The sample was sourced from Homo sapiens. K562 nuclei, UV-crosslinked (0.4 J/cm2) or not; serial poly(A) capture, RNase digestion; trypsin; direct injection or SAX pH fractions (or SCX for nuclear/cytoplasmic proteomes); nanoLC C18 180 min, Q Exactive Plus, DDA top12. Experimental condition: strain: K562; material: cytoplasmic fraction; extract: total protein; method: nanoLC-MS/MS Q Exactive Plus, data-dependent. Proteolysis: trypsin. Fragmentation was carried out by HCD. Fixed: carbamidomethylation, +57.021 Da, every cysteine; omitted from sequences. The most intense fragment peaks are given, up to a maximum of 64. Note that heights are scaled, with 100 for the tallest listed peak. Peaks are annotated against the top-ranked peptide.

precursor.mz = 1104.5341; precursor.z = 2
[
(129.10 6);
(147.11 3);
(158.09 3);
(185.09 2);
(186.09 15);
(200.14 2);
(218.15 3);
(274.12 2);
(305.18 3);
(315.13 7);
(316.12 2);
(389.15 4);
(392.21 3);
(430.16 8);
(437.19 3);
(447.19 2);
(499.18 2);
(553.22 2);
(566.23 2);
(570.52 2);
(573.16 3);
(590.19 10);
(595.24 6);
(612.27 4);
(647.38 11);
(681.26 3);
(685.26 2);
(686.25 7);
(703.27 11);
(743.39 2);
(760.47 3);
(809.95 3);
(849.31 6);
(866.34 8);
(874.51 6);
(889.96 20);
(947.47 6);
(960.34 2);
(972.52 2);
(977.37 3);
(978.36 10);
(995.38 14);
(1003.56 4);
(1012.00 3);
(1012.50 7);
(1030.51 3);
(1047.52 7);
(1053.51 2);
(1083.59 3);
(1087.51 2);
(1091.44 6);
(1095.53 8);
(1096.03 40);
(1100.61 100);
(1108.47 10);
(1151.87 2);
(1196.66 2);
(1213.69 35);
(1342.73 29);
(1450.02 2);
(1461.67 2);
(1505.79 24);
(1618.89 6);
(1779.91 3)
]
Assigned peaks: 147.11: y1, 218.15: y2, 305.18: y3, 392.21: y4, 647.38: y6, 760.47: y7, 874.51: y8, 1003.56: y9, 1100.61: y10, 1213.69: y11, 1342.73: y12, 1505.79: y13, 1618.89: y14, 809.95: y14 2+, 889.96: y15 2+, 947.47: y16 2+, 1012.00: y17 2+, 1047.52: y18 2+, 186.09: b2, 315.13: b3, 430.16: b4, 590.19: b5, 703.27: b6, 866.34: b7, 995.38: b8, 1108.47: b9, 129.10: y1-H2O, 200.14: y2-H2O, 1083.59: y10-NH3, 1196.66: y11-NH3, 573.16: b5-NH3, 685.26: b6-H2O, 686.25: b6-NH3, 849.31: b7-NH3, 977.37: b8-H2O, 978.36: b8-NH3, 1091.44: b9-NH3, 158.09: a2, 1095.53: precursor-H2O 2+, 1096.03: precursor-NH3 2+, 274.12: CL internal, 316.12: AED internal, 389.15: DCL internal, 437.19: CLY internal, 566.23: CLYE internal, 1012.50: y17 2+ iso1
Interpretation: NAEDCLYELPENIRVSSAK
Reliability: firm, 99%
Formula: C93H150N26O34S | Precursor mass error: +0.4 ppm | Explained intensity: 91% | Bonds covered: 17 of 18 | Source protein: Splicing factor C9orf78 (C9orf78, Q9NZ63) | Position in protein: 141-159 | Organism: Homo sapiens | Observed mass: 2207.054 Da | Order not fixed by the main ion series: R14-V15